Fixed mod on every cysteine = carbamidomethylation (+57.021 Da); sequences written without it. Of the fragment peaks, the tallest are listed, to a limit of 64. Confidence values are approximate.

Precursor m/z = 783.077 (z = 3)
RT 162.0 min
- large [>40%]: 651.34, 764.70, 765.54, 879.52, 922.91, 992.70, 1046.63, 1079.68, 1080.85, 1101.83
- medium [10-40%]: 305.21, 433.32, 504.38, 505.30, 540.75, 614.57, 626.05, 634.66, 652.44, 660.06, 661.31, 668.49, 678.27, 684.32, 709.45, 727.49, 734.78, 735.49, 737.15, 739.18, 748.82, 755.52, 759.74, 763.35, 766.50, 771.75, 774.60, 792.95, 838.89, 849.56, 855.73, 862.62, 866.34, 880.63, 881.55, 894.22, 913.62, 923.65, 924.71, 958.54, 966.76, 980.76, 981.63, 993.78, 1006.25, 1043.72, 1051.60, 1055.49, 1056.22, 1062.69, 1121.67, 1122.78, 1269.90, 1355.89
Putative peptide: (+26.02)-LVVWNGPMGVFEIDLFAQGTK, probability 60%; none of these, probability 40%
Measured neutral mass: 2346.209 Da
Fragment ions:
305.21: y3
433.32: y4
504.38: y5
540.75: b10²⁺
651.34: y6
652.44: y6 iso1
684.32: y12²⁺
764.70: y7
774.60: b7-H2O
855.73: y16²⁺
862.62: y8-NH3
879.52: y8
880.63: y8 iso1
913.62: b16-H2O²⁺
922.91: b16²⁺
923.65: b8
924.71: b8 iso1
980.76: b9
992.70: y9
993.78: y9 iso1
1055.49: y19²⁺
1079.68: b10
1121.67: y10
1355.89: b12

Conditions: Species sampled: Bacillus subtilis subsp. subtilis str. 168. Sample details: strain: 168 trp+; material: cells; extract: trypsin digest; method: LTQ Orbitrap Elite, CID. Protein digestion was performed with trypsin. The fragmentation method was CID. MS2 resolution: low (0.5 m/z tolerance).